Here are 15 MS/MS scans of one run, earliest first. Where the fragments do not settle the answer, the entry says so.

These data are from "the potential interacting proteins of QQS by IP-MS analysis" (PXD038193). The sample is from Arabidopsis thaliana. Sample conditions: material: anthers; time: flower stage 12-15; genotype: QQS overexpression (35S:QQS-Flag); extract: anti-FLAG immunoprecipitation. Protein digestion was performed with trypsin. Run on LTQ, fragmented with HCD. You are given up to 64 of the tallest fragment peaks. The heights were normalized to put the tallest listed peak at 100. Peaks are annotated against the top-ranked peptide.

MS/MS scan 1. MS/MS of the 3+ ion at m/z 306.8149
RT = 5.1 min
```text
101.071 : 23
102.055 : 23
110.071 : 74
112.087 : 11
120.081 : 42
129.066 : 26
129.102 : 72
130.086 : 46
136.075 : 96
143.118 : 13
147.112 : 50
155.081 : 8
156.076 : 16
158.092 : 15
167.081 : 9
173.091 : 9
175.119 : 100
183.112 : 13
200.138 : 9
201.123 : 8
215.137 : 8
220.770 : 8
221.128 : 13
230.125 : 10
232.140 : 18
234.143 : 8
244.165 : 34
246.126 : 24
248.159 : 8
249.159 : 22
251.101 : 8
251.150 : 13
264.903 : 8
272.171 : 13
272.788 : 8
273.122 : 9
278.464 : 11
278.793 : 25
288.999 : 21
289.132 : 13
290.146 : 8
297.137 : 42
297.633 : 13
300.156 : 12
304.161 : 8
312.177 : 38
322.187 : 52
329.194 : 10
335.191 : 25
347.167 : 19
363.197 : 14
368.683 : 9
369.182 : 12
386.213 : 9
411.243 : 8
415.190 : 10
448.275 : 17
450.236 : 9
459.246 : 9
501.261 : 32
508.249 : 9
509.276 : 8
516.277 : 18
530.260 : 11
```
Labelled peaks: none
Best match: unassigned

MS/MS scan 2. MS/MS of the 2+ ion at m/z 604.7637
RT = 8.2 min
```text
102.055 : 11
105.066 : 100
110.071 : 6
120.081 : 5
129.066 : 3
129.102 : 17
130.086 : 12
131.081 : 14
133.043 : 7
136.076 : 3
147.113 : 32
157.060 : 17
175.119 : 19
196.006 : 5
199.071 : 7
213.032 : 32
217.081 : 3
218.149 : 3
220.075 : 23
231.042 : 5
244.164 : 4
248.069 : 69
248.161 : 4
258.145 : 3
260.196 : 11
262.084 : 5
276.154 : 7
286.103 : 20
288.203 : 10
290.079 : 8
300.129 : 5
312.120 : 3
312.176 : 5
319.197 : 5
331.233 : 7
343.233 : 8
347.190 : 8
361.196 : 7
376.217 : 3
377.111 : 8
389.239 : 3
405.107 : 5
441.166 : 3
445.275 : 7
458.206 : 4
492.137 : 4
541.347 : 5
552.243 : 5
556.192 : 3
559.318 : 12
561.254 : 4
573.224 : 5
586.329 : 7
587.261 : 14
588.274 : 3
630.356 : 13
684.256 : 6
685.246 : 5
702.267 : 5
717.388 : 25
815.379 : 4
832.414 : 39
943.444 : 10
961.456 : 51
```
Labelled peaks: y1 (147.113), y2 (260.196), y3 (331.233), y4 (445.275), y5 (559.318), y6 (630.356), y7 (717.388), y8 (832.414), y9 (961.456), b2 (248.069), b3 (377.111), b4 (492.137), y1-H2O (129.102), y1-NH3 (130.086), y9-H2O (943.444), y10-H2O^2 (552.243), a2 (220.075), int C[Carbamidomethyl]E-CO (262.084), int C[Carbamidomethyl]E (290.079), int ANN (300.129), int C[Carbamidomethyl]ED (405.107), Imm-E (102.055), Imm-C(cam) (133.043)
Best match: SC[Carbamidomethyl]EDSANNAIK
Conf.: secure

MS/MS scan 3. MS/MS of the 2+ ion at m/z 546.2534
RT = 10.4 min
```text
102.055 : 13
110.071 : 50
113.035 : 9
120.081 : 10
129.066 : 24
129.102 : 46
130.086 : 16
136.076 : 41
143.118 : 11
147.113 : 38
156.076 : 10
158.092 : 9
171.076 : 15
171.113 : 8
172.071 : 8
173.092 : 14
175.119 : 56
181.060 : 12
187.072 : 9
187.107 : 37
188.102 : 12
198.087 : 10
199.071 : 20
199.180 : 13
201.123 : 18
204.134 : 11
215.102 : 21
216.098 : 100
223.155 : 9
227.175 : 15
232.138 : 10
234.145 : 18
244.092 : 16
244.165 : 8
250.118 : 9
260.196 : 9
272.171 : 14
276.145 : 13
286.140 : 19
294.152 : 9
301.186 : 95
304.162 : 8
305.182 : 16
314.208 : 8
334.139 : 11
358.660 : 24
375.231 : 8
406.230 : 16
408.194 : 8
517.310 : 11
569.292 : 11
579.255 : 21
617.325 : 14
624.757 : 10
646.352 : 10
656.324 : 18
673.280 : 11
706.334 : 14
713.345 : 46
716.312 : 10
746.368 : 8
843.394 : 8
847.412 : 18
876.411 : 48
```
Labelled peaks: y1 (147.113), y2 (234.145), y3 (305.182), y4 (406.230), y5 (569.292), y6 (656.324), y7 (713.345), y8 (876.411), b2 (216.098), y1-H2O (129.102), y1-NH3 (130.086), y5-H2O^2 (276.145), b2-H2O (198.087), b2-NH3 (199.071), a2 (188.102), Imm-Y (136.076)
Best match: TNYGSYTASK
Conf.: secure

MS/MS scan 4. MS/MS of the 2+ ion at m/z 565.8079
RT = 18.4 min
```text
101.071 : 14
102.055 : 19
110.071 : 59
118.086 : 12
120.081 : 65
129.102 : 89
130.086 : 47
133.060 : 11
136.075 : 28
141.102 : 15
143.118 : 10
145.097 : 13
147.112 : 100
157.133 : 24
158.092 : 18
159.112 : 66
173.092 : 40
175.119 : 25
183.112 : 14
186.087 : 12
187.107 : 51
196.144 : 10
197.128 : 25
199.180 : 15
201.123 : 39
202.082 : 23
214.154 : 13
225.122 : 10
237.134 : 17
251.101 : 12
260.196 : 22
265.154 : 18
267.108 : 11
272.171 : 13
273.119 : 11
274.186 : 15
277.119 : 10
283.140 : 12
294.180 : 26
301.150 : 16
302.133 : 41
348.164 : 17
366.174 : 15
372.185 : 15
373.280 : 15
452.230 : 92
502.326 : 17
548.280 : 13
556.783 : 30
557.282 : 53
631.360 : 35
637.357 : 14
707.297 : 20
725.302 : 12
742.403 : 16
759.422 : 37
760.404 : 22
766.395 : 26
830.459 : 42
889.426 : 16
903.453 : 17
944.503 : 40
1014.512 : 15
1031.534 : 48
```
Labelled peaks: y1 (147.112), y2 (260.196), y3 (373.280), y4 (502.326), y5 (631.360), y6 (759.422), y7 (830.459), y8 (944.503), y9 (1031.534), b2 (187.107), b3 (301.150), b4 (372.185), y1-H2O (129.102), y1-NH3 (130.086), y6-NH3 (742.403), y9-NH3 (1014.512), b3-H2O (283.140), a2 (159.112), int SNA (273.119), Imm-Q (101.071), Imm-E (102.055)
Best match: VSNAQEELLK
Conf.: secure

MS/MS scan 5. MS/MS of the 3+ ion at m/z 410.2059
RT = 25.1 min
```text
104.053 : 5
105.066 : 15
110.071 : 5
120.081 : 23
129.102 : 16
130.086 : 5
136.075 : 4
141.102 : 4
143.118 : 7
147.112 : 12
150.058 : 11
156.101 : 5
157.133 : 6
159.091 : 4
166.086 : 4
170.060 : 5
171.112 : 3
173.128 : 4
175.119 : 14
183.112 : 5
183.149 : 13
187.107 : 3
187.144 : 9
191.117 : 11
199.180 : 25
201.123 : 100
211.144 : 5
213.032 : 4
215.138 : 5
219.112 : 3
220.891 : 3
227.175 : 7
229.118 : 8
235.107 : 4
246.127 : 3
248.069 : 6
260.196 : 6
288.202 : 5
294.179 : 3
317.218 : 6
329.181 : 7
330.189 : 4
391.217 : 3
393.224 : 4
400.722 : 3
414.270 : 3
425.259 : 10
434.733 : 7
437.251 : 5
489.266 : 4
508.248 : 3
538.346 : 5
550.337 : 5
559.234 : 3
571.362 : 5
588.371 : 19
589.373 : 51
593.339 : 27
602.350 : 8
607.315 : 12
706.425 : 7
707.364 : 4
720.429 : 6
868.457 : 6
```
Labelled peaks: y1 (175.119), y2 (288.202), y3 (425.259), y4 (538.346), y6^2 (391.217), y7 (868.457), y7^2 (434.733), b2 (248.069), Imm-H (110.071)
Best match: SC[Carbamidomethyl]LSNELHLR
Conf.: probable

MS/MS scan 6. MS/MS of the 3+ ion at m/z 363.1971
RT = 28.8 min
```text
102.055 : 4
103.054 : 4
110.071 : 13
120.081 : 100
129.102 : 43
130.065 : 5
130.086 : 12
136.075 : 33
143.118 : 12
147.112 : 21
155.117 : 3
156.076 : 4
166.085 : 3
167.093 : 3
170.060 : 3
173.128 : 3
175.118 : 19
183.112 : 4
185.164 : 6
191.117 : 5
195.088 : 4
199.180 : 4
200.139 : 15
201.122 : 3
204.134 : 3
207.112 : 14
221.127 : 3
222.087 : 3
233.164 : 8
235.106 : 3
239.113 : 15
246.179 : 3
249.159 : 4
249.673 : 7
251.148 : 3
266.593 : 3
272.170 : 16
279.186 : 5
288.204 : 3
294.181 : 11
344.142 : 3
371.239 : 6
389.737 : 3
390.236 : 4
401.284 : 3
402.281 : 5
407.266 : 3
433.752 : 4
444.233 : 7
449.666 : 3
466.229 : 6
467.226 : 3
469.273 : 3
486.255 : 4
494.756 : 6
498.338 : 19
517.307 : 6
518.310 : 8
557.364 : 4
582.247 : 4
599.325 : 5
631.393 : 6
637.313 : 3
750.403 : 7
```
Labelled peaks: y1 (147.112), y2 (294.181), y3 (407.266), y3^2 (204.134), y5 (637.313), y6 (750.403), y7^2 (444.233), y8^2 (494.756), b2 (201.122), y1-H2O (129.102), y1-NH3 (130.086), y3-NH3 (390.236), b2-H2O (183.112), a2 (173.128), int IDD (344.142), int THID (467.226), Imm-H (110.071), Imm-F (120.081)
Best match: VTHIDDIFK
Conf.: secure

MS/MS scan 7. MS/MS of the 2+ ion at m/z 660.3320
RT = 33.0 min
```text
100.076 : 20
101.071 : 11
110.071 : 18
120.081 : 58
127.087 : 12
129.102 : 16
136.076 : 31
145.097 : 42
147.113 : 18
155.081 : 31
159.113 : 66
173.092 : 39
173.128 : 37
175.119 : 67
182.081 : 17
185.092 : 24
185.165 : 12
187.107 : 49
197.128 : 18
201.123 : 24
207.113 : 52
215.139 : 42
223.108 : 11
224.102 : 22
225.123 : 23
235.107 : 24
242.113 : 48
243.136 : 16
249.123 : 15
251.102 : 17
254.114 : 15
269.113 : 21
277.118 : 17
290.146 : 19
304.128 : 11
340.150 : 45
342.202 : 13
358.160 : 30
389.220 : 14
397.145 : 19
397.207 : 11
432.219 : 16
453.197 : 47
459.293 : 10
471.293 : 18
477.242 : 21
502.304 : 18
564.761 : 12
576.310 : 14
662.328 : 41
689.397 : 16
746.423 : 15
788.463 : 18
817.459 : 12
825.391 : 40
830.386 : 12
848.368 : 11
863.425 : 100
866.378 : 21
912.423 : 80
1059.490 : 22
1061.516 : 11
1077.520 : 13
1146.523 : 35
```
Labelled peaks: y1 (147.113), y4 (459.293), y6 (689.397), y7 (746.423), y8 (817.459), b2 (187.107), y1-H2O (129.102), y2-NH3 (201.123), a2 (159.113), Imm-Q (101.071)
Best match: SVADEAGMVLQAK with an M+1 precursor
Conf.: probable

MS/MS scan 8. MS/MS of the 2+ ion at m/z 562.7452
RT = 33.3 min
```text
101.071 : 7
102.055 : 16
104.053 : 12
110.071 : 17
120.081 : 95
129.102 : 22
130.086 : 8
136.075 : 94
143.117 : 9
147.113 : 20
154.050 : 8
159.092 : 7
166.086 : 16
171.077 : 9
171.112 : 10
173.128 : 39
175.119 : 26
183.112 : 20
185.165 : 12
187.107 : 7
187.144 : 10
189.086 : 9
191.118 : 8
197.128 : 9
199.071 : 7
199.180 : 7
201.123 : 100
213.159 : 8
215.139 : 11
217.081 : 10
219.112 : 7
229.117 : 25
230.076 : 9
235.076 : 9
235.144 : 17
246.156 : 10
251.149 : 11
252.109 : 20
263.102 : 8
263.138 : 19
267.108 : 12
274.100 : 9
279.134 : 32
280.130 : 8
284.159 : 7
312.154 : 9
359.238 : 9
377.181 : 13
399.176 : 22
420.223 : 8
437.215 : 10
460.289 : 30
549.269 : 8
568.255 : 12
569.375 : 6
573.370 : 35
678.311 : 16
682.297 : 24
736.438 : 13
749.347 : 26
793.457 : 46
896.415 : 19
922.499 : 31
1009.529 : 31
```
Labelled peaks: y1 (166.086), y2 (280.130), b2 (267.108), b4 (437.215), b4^2 (219.112), b5 (568.255), b6 (682.297), y2-NH3 (263.102), Imm-E (102.055), Imm-M (104.053), Imm-H (110.071), Imm-F (120.081), Imm-Y (136.075)
Best match: HELGMNYNF
Conf.: probable

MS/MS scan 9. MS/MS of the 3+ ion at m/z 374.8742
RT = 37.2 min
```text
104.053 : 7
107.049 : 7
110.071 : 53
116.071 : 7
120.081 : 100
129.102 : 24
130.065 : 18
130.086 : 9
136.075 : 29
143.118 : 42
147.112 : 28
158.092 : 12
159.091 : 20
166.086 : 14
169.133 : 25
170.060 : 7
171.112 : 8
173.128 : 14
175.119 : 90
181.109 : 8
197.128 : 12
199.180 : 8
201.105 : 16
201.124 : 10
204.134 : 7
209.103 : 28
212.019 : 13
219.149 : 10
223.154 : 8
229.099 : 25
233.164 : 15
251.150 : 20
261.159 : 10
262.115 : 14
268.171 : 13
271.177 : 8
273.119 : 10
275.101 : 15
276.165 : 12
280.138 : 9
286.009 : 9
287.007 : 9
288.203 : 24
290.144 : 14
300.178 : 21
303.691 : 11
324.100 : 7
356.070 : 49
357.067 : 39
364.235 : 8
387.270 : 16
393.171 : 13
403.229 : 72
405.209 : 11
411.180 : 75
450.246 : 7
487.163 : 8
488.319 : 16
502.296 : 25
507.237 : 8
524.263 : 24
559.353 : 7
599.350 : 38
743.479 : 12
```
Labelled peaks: y1 (175.119), y2 (290.144), y3 (403.229), y4 (502.296), y5 (599.350), y5^2 (300.178), b3 (411.180), b4 (524.263), y1-NH3 (158.092), y2-NH3 (273.119), b3-H2O (393.171), int LHI (364.235), Imm-H (110.071)
Best match: C[Carbamidomethyl]LHIPVLDR
Conf.: secure

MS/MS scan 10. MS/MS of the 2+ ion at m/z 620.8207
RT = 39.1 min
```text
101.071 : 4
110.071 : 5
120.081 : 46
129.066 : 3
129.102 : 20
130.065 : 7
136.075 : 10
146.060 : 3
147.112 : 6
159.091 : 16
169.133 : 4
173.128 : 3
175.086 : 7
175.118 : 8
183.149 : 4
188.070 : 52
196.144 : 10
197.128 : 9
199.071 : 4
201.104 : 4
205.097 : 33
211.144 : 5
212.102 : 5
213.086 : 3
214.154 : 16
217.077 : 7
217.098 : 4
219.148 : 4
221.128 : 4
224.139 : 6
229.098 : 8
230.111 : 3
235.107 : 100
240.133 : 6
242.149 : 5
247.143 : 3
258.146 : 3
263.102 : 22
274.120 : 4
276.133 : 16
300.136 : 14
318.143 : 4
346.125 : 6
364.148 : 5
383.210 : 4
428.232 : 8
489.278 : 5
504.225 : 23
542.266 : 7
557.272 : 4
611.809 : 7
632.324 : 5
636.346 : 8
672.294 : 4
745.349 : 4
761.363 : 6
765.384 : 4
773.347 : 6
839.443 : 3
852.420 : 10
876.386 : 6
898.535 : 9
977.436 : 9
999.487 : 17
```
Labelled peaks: y1 (175.118), y5 (489.278), y6 (636.346), y7 (765.384), y8 (852.420), y9 (999.487), b2 (242.149), b2-H2O (224.139), a1 (101.071), a2 (214.154), precursor-H2O^2 (611.809), int FSE (364.148), Imm-F (120.081)
Best match: QIFSEFSGGIR
Conf.: probable

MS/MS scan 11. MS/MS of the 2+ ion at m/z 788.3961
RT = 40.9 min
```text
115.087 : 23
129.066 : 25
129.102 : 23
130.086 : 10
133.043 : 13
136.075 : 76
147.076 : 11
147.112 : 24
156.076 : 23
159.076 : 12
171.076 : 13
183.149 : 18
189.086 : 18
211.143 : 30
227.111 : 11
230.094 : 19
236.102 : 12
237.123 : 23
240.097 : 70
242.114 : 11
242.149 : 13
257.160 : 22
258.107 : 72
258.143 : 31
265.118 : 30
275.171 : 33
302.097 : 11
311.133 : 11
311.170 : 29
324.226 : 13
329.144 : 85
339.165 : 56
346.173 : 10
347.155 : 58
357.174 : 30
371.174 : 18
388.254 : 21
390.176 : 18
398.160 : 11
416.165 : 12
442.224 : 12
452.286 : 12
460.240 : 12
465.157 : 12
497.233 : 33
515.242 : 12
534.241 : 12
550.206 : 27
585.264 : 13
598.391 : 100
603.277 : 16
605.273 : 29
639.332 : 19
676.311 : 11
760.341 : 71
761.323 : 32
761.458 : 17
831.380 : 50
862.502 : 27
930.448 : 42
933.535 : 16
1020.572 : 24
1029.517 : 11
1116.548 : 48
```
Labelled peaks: y1 (156.076), y2 (227.111), y3 (390.176), y4 (550.206), y6 (760.341), y7 (831.380), y8 (930.448), y9 (1029.517), y10 (1116.548), b2 (189.086), b4 (347.155), b5 (460.240), b2-H2O (171.076), b3-H2O (258.107), b4-H2O (329.144), b5-H2O (442.224), int PIC[Carbamidomethyl] (371.174), int PIC[Carbamidomethyl]YA (605.273), Imm-C(cam) (133.043), Imm-Y (136.075)
Best match: STSAISVVAPIC[Carbamidomethyl]YAH
Conf.: secure

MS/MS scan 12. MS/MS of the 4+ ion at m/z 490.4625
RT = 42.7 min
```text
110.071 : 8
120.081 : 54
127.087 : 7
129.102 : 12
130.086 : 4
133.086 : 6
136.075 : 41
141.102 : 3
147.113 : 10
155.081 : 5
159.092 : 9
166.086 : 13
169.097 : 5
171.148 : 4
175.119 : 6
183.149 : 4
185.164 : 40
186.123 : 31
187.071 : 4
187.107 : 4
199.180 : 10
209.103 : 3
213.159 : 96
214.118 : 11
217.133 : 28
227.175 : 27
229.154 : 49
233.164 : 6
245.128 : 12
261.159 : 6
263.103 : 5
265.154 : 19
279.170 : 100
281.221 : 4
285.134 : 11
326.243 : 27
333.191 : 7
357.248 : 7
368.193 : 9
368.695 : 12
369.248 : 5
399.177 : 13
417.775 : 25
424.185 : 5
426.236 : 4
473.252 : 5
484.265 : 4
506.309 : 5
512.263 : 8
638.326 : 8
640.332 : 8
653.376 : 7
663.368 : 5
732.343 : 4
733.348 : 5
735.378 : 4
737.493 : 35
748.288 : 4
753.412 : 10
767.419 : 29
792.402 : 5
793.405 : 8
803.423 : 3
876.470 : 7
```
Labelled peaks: y6 (748.288), y7^2 (424.185), y15^4 (399.177), y2-H2O (209.103), Imm-H (110.071), Imm-F (120.081)
Best match: FSMDAGAFDAVVC[Carbamidomethyl]SHHAH
Conf.: outside chance

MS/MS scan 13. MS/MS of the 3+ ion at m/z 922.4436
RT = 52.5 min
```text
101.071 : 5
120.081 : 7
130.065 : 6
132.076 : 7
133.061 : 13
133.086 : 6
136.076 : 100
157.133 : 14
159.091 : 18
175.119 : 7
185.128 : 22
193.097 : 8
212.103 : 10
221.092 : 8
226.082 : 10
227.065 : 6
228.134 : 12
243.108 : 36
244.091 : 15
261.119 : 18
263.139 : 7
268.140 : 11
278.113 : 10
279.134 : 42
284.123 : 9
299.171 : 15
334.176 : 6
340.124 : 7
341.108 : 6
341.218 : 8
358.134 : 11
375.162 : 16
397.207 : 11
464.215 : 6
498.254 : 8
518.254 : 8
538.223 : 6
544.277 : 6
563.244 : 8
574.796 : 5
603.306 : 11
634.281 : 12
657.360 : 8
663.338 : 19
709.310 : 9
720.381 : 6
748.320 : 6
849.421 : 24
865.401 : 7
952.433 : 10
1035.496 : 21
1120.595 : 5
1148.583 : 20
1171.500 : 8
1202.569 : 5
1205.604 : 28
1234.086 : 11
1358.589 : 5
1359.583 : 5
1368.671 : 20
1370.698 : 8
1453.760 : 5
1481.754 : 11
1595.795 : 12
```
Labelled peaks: y1 (175.119), y5 (709.310), y7 (865.401), y8 (952.433), y12 (1358.589), b2 (185.128), b3 (299.171), a2 (157.133), Imm-F (120.081), y12 M+1 (1359.583)
Best match: LANPTFGDLN[Deamidated]HLISATM[Oxidation]SGVTC[Carbamidomethyl]C[Carbamidomethyl]LR
Conf.: outside chance
Other contenders: LANPTFGDLNHLISATM[Oxidation]SGVTC[Carbamidomethyl]C[Carbamidomethyl]LR with an M+1 precursor - outside chance; LAN[Deamidated]PTFGDLNHLISATM[Oxidation]SGVTC[Carbamidomethyl]C[Carbamidomethyl]LR - outside chance

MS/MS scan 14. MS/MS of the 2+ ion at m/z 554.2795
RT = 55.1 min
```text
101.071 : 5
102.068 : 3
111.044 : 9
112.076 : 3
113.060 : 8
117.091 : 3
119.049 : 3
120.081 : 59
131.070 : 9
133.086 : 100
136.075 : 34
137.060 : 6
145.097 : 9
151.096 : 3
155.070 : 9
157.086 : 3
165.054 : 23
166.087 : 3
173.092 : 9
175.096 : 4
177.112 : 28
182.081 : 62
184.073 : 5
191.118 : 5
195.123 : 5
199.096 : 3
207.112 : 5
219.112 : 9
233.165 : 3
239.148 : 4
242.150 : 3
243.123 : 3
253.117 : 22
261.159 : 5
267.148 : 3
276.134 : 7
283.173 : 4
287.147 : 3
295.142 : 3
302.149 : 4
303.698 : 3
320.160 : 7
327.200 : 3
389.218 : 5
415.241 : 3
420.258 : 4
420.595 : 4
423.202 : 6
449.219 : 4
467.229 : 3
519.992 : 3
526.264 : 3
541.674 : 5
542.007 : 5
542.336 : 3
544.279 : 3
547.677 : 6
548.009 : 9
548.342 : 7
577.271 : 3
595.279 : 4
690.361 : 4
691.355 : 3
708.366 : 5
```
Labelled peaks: y1 (182.081), y2 (253.117), b2 (173.092), b3 (320.160), b4 (467.229), b5 (595.279), b6 (708.366), b3-H2O (302.149), b4-H2O (449.219), b5-H2O (577.271), b6-H2O (690.361), b6-NH3 (691.355), a2 (145.097), int FQL (389.218), int FFQ (423.202), Imm-Q (101.071), Imm-F (120.081), Imm-Y (136.075)
Best match: TAFFQLFAY
Conf.: secure

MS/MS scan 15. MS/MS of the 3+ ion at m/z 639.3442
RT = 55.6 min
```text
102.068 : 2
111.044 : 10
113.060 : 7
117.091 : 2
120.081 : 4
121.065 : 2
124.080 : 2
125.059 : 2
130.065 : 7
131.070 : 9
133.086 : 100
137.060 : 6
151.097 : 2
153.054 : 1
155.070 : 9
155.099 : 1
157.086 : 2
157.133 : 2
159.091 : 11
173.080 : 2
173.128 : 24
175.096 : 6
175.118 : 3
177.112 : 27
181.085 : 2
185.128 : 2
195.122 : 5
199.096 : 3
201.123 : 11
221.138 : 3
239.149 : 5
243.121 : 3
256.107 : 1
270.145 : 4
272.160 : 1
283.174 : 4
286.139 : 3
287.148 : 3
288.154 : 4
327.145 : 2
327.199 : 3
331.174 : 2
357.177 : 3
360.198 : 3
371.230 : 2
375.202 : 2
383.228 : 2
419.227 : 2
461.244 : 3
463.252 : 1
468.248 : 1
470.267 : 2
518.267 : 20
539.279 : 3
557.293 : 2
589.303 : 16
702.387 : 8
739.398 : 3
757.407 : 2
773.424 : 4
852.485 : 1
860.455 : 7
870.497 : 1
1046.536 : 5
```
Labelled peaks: y1 (175.118), y3 (360.198), y4 (461.244), y5 (518.267), y6 (589.303), y7 (702.387), y8 (773.424), y9 (860.455), y10 (1046.536), b2 (201.123), b3 (288.154), b8 (757.407), b9 (870.497), b3-H2O (270.145), b4-H2O (383.228), b8-H2O (739.398), b9-H2O (852.485), a2 (173.128), int SIA (272.160), int ADV (286.139), int ADVA (357.177), Imm-W (159.091)
Best match: SLSIADVAIWSALAGTGQR
Conf.: secure